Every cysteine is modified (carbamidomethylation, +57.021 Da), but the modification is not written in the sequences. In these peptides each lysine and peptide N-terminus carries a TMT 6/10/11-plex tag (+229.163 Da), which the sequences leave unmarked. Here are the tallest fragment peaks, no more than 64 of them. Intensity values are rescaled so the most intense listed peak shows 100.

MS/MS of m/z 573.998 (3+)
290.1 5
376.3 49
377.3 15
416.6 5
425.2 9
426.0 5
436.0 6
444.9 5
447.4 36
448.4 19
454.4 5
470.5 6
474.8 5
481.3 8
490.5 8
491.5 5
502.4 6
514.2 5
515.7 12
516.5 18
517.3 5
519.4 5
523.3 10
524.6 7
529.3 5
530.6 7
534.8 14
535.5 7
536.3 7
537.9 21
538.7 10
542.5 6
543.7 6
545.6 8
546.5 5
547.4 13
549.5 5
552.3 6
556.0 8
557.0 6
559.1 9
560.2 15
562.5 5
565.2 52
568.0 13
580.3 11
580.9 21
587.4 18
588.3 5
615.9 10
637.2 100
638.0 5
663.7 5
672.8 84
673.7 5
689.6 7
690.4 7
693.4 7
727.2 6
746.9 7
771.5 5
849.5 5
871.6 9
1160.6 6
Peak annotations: y1 376.3, y2 447.4, y3 560.2, y4 689.6, y5 849.5, y5^2 425.2, y6^2 474.8, b5 771.5, b6^2 436.0, b7^2 515.7, b9^2 637.2, b10^2 672.8, y3-H2O 542.5, precursor-H2O^3 568.0, y1 13C 377.3
Top candidate: AEIDLVCELAK at M+1 (0.90); alternatively DTLLQACEAIK (0.05)
Another sequence also explains some of the peaks.
Elemental formula: C70[13C]8H133N15[15N]2O23S
Share of listed intensity explained: 45%
Bonds covered: 6 of 10
Precursor neutral mass: 1718.972 Da (M+1 peak)

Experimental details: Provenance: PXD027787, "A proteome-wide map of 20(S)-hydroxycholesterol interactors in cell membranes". Source organism: Mus musculus. Digestion enzyme: trypsin. Spectra were acquired by CID fragmentation. Fragments were measured at unit resolution, so match them within 0.5 m/z.